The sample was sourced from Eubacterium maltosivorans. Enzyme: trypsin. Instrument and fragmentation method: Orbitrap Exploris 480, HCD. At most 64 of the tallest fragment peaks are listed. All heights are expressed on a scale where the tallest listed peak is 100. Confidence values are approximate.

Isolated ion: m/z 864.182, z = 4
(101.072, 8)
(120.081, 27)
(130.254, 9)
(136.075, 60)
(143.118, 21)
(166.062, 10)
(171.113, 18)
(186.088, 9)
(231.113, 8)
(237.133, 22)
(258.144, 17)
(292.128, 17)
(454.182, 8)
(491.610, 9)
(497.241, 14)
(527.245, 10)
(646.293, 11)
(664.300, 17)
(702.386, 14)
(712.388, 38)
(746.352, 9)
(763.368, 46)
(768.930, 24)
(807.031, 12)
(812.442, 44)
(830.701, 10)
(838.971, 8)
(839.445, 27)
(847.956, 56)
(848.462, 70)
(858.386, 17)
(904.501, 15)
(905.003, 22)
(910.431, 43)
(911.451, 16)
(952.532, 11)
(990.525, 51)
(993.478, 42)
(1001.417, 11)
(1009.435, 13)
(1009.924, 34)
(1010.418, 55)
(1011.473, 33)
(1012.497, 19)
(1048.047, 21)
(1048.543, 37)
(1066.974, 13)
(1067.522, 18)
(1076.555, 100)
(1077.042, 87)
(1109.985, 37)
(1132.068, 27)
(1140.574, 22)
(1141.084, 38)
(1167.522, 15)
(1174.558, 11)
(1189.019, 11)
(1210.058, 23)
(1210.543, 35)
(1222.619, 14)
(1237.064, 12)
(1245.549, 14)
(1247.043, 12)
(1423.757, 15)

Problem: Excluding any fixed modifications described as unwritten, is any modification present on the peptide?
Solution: No.

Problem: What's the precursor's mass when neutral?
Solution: Computed: 3452.699 Da. Method: (m/z − 1.00728) × 4.

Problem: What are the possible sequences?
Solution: VHPDNTVFTYQGDGDLASIGTAEIIHAAARGEK, probability 0.99

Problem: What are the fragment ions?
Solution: 101.072 -> imm Q; 120.081 -> imm F; 136.075 -> imm Y; 143.118 -> IG-28 internal; 171.113 -> IG internal; 186.088 -> QG internal; 237.133 -> b2; 258.144 -> y2-18; 292.128 -> YQ internal; 497.241 -> b9-18^2; 527.245 -> PDNTV internal; 646.293 -> b6-18; 664.300 -> b6; 702.386 -> y7; 712.388 -> y14^2; 746.352 -> b7-17; 763.368 -> b7; 768.930 -> y15^2; 812.442 -> y16^2; 839.445 -> y8; 847.956 -> y17^2; 848.462 -> y17^2 13C; 904.501 -> y18^2; 905.003 -> y18^2 13C; 910.431 -> b8; 952.532 -> y9; 990.525 -> y20^2; 993.478 -> b9-18; 1011.473 -> b9; 1048.047 -> y21^2; 1048.543 -> y21^2 13C; 1076.555 -> y22^2; 1132.068 -> y23-17^2; 1140.574 -> y23^2; 1141.084 -> y23^2 13C; 1174.558 -> b10; 1423.757 -> y14